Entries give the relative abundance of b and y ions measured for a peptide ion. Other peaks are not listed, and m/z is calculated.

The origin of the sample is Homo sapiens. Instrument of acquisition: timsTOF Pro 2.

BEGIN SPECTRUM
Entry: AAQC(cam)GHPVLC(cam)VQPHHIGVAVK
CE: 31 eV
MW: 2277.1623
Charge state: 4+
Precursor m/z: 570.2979
"m/z","相対強度","帰属"
"430.759","67","y8^2"
"473.308","100","y5"
"479.285","34","y9^2"
"586.392","46","y6"
"625.251","36","b6"
"672.864","60","y12^2"
"723.451","53","y7"
"729.406","26","y13^2"
"821.372","23","b8"
"827.466","12","y15^2"
"860.510","10","y8"
"924.507","35","y17^2"
"957.563","58","y9"
"1344.720","12","y12"
"1555.726","12","b14"
END SPECTRUM

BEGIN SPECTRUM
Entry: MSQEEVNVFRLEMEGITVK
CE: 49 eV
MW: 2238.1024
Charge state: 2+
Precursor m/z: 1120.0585
"m/z","相対強度","帰属"
"460.313","30","y4"
"476.181","38","b4"
"517.334","80","y5"
"605.224","43","b5"
"646.377","65","y6"
"777.417","27","y7"
"906.460","80","y8"
"1175.645","15","y10"
"1333.657","19","b11"
"1535.825","100","y13"
"1593.740","30","b13"
END SPECTRUM

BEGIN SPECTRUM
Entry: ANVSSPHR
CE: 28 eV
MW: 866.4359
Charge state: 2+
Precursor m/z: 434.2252
"m/z","相対強度","帰属"
"312.178","25","y2"
"409.231","58","y3"
"496.263","26","y4"
"583.295","100","y5"
"682.363","59","y6"
"693.331","24","b7"
"796.406","67","y7"
END SPECTRUM